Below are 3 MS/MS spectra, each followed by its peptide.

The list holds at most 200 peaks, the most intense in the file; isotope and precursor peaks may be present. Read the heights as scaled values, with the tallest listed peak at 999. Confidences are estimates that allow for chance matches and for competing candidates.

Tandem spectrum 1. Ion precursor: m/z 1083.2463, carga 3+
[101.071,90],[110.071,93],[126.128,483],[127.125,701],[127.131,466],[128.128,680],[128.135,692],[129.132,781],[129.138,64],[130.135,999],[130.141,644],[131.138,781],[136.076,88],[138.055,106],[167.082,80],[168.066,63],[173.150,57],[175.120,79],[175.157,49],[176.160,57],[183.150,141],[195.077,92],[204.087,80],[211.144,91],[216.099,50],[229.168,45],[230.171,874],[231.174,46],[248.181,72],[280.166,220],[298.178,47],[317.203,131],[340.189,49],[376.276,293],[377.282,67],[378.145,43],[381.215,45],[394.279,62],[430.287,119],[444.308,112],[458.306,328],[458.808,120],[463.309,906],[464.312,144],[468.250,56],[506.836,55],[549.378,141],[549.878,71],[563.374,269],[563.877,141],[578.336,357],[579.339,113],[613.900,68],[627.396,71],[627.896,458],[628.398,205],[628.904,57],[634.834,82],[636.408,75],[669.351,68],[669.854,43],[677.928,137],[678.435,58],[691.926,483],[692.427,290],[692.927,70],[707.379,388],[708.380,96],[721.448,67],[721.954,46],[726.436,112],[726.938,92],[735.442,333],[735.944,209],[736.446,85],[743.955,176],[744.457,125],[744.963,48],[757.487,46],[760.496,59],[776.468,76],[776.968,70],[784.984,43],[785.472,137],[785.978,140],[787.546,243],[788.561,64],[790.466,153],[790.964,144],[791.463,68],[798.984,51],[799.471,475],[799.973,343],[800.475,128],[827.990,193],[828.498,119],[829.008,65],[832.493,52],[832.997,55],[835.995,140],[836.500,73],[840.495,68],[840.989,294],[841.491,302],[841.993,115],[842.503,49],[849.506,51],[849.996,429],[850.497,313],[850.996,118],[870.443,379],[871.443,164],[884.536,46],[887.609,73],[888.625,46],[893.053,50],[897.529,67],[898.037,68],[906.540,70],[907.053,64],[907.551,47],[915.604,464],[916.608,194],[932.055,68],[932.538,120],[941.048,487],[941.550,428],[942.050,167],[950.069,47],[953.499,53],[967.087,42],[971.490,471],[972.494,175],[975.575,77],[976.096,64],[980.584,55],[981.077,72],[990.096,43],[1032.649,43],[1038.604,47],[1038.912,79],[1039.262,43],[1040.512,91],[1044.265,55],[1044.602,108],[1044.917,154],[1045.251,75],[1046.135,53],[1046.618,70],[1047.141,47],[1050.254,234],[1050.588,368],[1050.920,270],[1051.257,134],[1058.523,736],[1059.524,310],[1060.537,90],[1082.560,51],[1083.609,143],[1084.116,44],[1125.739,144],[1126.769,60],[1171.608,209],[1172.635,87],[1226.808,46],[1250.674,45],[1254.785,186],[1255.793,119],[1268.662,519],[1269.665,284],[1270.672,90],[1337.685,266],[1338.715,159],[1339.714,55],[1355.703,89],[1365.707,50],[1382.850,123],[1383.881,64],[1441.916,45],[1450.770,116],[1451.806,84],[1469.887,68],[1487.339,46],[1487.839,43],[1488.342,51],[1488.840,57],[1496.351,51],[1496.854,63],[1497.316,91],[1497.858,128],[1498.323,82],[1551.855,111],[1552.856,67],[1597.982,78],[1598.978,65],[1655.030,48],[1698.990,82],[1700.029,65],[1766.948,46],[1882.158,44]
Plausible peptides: {"(tmt)-SLK(tmt)QPLEQSQTIS(ph)PLSTYEDSK(tmt) isolated at M+1": "98%"}
Calculated mass: 3245.7041 Da
Intensity explained: 77%
Bond coverage: 21 of 21
Marked peaks: imm(Q) = 101.07 | reporter = 126.13 | reporter = 127.13 | reporter = 127.13 | reporter = 128.13 | reporter = 128.14 | reporter = 129.13 | reporter = 129.14 | reporter = 130.14 | reporter = 130.14 | reporter = 131.14 | imm(Y) = 136.08 | PL-CO internal = 183.15 | PL internal = 211.14 | QS internal = 216.10 | whole tag = 230.17 | whole tag 13C = 231.17 | PLS-H2O internal = 280.17 | PLS internal = 298.18 | b1 = 317.20 | PLE internal = 340.19 | y1 = 376.28 | y1 13C = 377.28 | IS(ph)P internal = 378.15 | b3++ = 394.28 | b2 = 430.29 | b4++ = 458.31 | b4++ 13C = 458.81 | y2 = 463.31 | y2 13C = 464.31 | QPLE internal = 468.25 | b5++ = 506.84 | b6++ = 563.37 | b6++ 13C = 563.88 | y3 = 578.34 | y3 13C = 579.34 | b7++ = 627.90 | b7++ 13C = 628.40 | b7++ 13C2 = 628.90 | y9++ = 634.83 | y10-H3PO4++ = 669.35 | y10-H3PO4++ 13C = 669.85 | b8++ = 691.93 | b8++ 13C = 692.43 | b8++ 13C2 = 692.93 | y4 = 707.38 | y4 13C = 708.38 | b9-H2O++ = 726.44 | b9-H2O++ 13C = 726.94 | b9++ = 735.44 | b9++ 13C = 735.94 | b9++ 13C2 = 736.45 | b3 = 787.55 | b10-H2O++ = 790.47 | b10-H2O++ 13C = 790.96 | b10-H2O++ 13C2 = 791.46 | b10++ = 799.47 | b10++ 13C = 799.97 | b10++ 13C2 = 800.48 | b11-H2O++ = 840.99 | b11-H2O++ 13C = 841.49 | b11-H2O++ 13C2 = 841.99 | b11++ = 850.00 | b11++ 13C = 850.50 | b11++ 13C2 = 851.00 | y5 = 870.44 | y5 13C = 871.44 | a4 = 887.61 | b12-H2O++ = 897.53 | b12-H2O++ 13C = 898.04 | b12++ = 906.54 | b4 = 915.60 | b4 13C = 916.61 | b13-H3PO4++ = 941.05 | b13-H3PO4++ 13C = 941.55 | b13-H3PO4++ 13C2 = 942.05 | y6 = 971.49 | y6 13C = 972.49 | y7-H2O = 1040.51 | precursor-H3PO4+++ = 1050.25 | precursor-H3PO4+++ 13C = 1050.59 | precursor-H3PO4+++ 13C2 = 1050.92 | precursor-H3PO4+++ 13C3 = 1051.26 | y7 = 1058.52 | y7 13C = 1059.52 | y7 13C2 = 1060.54 | b6 = 1125.74 | y8 = 1171.61 | b7 = 1254.79 | b7 13C = 1255.79 | y9 = 1268.66 | y9 13C = 1269.67 | y9 13C2 = 1270.67 | y10-H3PO4 = 1337.69 | b8 = 1382.85 | y11-H3PO4 = 1450.77 | b9 = 1469.89 | b11 = 1698.99

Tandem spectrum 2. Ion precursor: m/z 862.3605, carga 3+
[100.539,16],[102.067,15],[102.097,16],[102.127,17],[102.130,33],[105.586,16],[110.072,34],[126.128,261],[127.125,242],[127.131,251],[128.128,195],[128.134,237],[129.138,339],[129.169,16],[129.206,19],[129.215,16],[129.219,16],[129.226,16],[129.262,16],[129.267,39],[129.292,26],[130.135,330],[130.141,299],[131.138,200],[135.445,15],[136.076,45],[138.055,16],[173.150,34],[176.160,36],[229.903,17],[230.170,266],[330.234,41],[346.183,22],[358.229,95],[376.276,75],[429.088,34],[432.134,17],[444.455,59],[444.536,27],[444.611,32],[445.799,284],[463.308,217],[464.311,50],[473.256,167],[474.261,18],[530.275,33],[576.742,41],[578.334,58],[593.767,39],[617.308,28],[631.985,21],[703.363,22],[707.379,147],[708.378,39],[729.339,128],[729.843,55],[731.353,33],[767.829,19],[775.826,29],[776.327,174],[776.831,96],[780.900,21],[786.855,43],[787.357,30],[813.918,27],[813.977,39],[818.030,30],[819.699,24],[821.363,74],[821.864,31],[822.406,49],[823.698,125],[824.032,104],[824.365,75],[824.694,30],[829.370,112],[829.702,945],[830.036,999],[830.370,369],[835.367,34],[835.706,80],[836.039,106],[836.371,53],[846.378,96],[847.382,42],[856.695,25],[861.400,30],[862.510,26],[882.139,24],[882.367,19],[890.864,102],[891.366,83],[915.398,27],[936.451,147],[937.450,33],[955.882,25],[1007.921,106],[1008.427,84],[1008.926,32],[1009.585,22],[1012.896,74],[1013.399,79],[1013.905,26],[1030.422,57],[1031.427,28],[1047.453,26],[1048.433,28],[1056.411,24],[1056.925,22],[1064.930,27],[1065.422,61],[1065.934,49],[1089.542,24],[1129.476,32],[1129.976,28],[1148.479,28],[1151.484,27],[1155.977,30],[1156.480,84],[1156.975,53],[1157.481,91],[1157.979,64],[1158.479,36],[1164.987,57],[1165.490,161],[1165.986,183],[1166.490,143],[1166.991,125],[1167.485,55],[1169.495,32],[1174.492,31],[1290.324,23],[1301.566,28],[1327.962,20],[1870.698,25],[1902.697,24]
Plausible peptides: {"(tmt)-QN(deam)GS(ph)NDSDRYSDNDEDSK(tmt)": "90%"}
Calculated mass: 2584.0604 Da
Intensity explained: 66%
Bond coverage: 12 of 17
Protein's organism: Rattus norvegicus
Marked peaks: reporter = 126.13 | reporter = 127.13 | reporter = 127.13 | reporter = 128.13 | reporter = 128.13 | reporter = 129.14 | reporter = 130.14 | reporter = 130.14 | reporter = 131.14 | imm(Y) = 136.08 | whole tag = 230.17 | a1 = 330.23 | b1 = 358.23 | y1 = 376.28 | NDSD internal = 432.13 | y2 = 463.31 | y2 13C = 464.31 | b2 = 473.26 | b2 13C = 474.26 | b3 = 530.28 | y3 = 578.33 | b9-H3PO4++ = 593.77 | y4 = 707.38 | y4 13C = 708.38 | y10++ = 729.34 | y10++ 13C = 729.84 | b12-H3PO4++ = 776.33 | b12-H3PO4++ 13C = 776.83 | y11++ = 786.86 | y11++ 13C = 787.36 | y12-H2O++ = 821.36 | y12-H2O++ 13C = 821.86 | y5 = 822.41 | precursor-H3PO4+++ = 829.70 | precursor-H3PO4+++ 13C = 830.04 | precursor-H3PO4+++ 13C2 = 830.37 | b14-H3PO4++ = 890.86 | b14-H3PO4++ 13C = 891.37 | b7-H3PO4 = 915.40 | y6 = 936.45 | y6 13C = 937.45 | y16-H3PO4++ = 1007.92 | y16-H3PO4++ 13C = 1008.43 | y16-H3PO4++ 13C2 = 1008.93 | b16-H3PO4++ = 1012.90 | b16-H3PO4++ 13C = 1013.40 | b16-H3PO4++ 13C2 = 1013.91 | b8-H3PO4 = 1030.42 | b8-H3PO4 13C = 1031.43 | b17-H3PO4++ = 1056.41 | y9 = 1301.57

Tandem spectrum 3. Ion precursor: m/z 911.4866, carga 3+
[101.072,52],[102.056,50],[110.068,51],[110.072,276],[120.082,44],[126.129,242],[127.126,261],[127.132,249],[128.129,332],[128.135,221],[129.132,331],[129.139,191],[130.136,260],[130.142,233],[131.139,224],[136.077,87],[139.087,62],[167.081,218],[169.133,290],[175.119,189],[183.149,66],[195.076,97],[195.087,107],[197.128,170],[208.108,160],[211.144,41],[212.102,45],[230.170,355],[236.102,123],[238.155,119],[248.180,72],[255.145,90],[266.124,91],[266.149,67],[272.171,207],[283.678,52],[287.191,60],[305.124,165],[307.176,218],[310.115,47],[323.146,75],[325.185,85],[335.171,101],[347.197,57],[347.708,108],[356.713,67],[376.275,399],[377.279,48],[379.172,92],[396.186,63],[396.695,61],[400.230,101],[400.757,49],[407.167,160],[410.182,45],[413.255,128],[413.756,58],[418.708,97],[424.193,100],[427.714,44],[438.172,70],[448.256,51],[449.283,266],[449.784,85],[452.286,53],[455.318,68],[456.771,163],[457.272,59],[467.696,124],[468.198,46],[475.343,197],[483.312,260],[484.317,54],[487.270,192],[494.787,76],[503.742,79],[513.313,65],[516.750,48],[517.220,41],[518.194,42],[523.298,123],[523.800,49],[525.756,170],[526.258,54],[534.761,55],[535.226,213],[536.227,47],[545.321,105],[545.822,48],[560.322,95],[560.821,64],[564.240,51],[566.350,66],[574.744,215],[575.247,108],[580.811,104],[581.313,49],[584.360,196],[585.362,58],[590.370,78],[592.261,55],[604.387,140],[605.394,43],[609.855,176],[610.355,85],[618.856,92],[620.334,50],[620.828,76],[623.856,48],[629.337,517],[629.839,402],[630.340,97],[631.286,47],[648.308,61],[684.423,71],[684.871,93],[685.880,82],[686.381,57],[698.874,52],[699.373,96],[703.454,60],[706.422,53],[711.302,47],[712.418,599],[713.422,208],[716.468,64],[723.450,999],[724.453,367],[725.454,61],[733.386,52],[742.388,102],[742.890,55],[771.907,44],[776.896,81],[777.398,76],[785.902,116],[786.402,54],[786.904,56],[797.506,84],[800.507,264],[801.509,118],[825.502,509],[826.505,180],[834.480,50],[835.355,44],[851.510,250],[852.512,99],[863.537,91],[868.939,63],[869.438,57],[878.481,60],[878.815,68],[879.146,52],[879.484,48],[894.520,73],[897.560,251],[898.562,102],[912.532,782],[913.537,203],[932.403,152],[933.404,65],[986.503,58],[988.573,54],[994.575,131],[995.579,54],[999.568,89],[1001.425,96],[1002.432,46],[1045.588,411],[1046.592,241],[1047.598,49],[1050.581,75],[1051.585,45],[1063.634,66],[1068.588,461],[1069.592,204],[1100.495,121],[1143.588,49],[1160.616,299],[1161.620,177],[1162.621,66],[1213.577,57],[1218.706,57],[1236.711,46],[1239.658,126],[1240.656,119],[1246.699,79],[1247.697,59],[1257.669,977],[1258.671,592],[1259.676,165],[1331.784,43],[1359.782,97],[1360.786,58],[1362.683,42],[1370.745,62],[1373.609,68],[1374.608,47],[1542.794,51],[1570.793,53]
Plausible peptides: {"(tmt)-GPVTQLSSS(ph)PVLPN(deam)GHQPLLQPR": "90%"}
Calculated mass: 2731.4261 Da
Intensity explained: 56%
Bond coverage: 17 of 22
Marked peaks: imm(Q) = 101.07 | imm(H) = 110.07 | reporter = 126.13 | reporter = 127.13 | reporter = 127.13 | reporter = 128.13 | reporter = 128.14 | reporter = 129.13 | reporter = 129.14 | reporter = 130.14 | reporter = 130.14 | reporter = 131.14 | PV-CO internal = 169.13 | y1 = 175.12 | LP-CO internal = 183.15 | GH internal = 195.09 | PV internal = 197.13 | LP internal = 211.14 | whole tag = 230.17 | y2-NH3 = 255.15 | HQ internal = 266.12 | y2 = 272.17 | b1 = 287.19 | N(deam)GH internal = 310.12 | GHQ internal = 323.15 | y3 = 400.23 | PN(deam)GH internal = 407.17 | N(deam)GHQ internal = 438.17 | QPLL internal = 452.29 | a3 = 455.32 | b3 = 483.31 | b3 13C = 484.32 | y8++ = 494.79 | y4 = 513.31 | y9++ = 523.30 | y9++ 13C = 523.80 | PN(deam)GHQ internal = 535.23 | PN(deam)GHQ internal 13C = 536.23 | b4-H2O = 566.35 | y10++ = 580.81 | y10++ 13C = 581.31 | b4 = 584.36 | b4 13C = 585.36 | y11-NH3++ = 620.83 | y11++ = 629.34 | y11++ 13C = 629.84 | y11++ 13C2 = 630.34 | a5 = 684.42 | y6-NH3 = 706.42 | b5 = 712.42 | b5 13C = 713.42 | y6 = 723.45 | y6 13C = 724.45 | y6 13C2 = 725.45 | a6 = 797.51 | b6 = 825.50 | b6 13C = 826.51 | y7-NH3 = 834.48 | y7 = 851.51 | y7 13C = 852.51 | b7-H2O = 894.52 | y8 = 988.57 | b8 = 999.57 | y9 = 1045.59 | y9 13C = 1046.59 | y9 13C2 = 1047.60 | b9-H3PO4 = 1068.59 | b9-H3PO4 13C = 1069.59 | y10-NH3 = 1143.59 | y10 = 1160.62 | y10 13C = 1161.62 | y10 13C2 = 1162.62 | y11 = 1257.67 | y11 13C = 1258.67 | y11 13C2 = 1259.68 | b11 = 1362.68 | y12 = 1370.75

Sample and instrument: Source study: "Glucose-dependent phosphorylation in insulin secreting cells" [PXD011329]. Material from Rattus norvegicus was analysed. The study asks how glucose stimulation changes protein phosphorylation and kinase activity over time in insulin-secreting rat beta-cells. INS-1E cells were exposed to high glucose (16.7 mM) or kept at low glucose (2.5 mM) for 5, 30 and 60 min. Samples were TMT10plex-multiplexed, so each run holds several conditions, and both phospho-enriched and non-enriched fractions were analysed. The protease here was trypsin. The instrument was LTQ Orbitrap Elite.